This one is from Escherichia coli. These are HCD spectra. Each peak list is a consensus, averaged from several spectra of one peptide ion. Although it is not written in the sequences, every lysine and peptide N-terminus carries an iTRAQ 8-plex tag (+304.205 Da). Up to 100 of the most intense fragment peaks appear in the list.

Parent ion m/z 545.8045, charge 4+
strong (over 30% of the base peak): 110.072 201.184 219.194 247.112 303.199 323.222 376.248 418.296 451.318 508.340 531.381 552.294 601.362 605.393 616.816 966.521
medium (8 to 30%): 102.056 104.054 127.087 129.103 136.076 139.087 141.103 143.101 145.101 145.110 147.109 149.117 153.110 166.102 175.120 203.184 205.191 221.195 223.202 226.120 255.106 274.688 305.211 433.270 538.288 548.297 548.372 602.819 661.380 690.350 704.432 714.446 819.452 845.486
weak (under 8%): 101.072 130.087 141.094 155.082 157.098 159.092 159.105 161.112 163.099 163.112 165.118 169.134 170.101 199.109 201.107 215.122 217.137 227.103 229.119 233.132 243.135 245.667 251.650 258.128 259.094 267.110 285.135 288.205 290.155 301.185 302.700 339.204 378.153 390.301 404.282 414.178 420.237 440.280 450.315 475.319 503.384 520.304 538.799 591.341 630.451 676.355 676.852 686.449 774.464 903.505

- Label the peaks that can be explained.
  101.072 Imm-Q, 102.056 Imm-E, 110.072 Imm-H, 303.199 y3^2+, 305.211 tag ion, 414.178 int FHE, 433.270 b1, 451.318 y1, 508.340 y2, 520.304 b2, 552.294 b7^2+, 591.341 b3, 605.393 y3, 616.816 b8^2+, 686.449 y4-H2O, 690.350 b9^2+, 704.432 b4, 819.452 b5, 966.521 b6

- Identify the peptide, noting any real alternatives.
  QSALDFHEFPVPGK
Conf.: 99%